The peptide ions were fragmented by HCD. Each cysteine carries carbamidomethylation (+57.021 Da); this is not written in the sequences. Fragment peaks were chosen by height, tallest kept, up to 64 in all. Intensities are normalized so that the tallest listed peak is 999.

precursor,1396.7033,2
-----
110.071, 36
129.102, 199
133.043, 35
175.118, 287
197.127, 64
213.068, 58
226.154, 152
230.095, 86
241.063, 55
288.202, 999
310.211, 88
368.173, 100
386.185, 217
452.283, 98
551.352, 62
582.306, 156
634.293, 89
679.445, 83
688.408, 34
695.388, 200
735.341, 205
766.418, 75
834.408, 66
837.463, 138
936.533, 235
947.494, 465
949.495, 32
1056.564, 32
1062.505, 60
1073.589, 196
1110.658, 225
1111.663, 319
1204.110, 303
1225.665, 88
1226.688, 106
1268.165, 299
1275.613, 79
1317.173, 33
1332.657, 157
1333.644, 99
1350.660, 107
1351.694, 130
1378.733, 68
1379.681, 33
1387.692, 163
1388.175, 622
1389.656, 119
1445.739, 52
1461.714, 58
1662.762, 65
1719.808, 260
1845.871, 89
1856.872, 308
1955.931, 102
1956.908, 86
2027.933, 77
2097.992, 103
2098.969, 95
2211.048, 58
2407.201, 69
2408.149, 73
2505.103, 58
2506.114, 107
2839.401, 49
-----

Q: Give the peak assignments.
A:
175.118 y1
288.202 y2
634.293 y5
735.341 y6
834.408 y7
947.494 y8
1062.505 y9
1275.613 y12
1332.657 y13
1445.739 y14
1719.808 y17
1856.872 y18
1955.931 y19
2097.992 y21
2407.201 y24
1204.110 y24^2+
1268.165 y25^2+
386.185 b3
582.306 b5
695.388 b6
766.418 b7
837.463 b8
936.533 b9
1073.589 b10
368.173 b3-H2O
1056.564 b10-NH3
133.043 a1
230.095 a2
1387.692 precursor-H2O^2+
1388.175 precursor-NH3^2+
197.127 int. PV
226.154 int. PK
310.211 int. PVI
452.283 int. PVIAA
551.352 int. PVIAAV
110.071 immonium H

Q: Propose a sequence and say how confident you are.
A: CPKPVIAAVHGGCIGGGVDLVTACDIR 99%